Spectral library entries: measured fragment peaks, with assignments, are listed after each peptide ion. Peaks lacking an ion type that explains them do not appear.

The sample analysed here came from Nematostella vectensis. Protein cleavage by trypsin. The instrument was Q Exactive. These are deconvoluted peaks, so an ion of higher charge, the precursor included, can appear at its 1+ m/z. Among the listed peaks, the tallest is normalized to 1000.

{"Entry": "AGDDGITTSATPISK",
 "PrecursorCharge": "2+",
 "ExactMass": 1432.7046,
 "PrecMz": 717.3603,
 "mz": [101.071, 129.066, 129.102, 130.085, 145.096, 147.112, 171.112, 173.091, 183.148, 211.144, 216.134, 231.062, 234.145, 244.093, 286.138, 288.081, 298.176, 341.106, 359.118, 398.130, 416.139, 444.281, 501.231, 511.209, 527.317, 529.222, 545.327, 616.363, 685.392, 703.392, 804.445, 905.493, 1018.574, 1075.594],
 "I": [38, 97, 158, 30, 27, 129, 85, 27, 33, 32, 38, 29, 291, 168, 127, 129, 43, 85, 195, 48, 126, 962, 306, 44, 27, 49, 147, 46, 27, 202, 359, 1000, 84, 39],
 "annotation": ["a2", "b2", "y1-H2O", "y1-NH3", "internal AT-CO", "y1", "internal GI", "internal AT", "internal PI-CO", "internal PI", "y2-H2O", "internal DD", "y2", "b3", "internal DGI", "internal GDD", "internal PIS", "b4-H2O", "b4", "b5-H2O", "b5", "y4", "a6", "b6-H2O", "y5-H2O", "b6", "y5", "y6", "y7-H2O", "y7", "y8", "y9", "y10", "y11"]}
Confidence in the match: 99%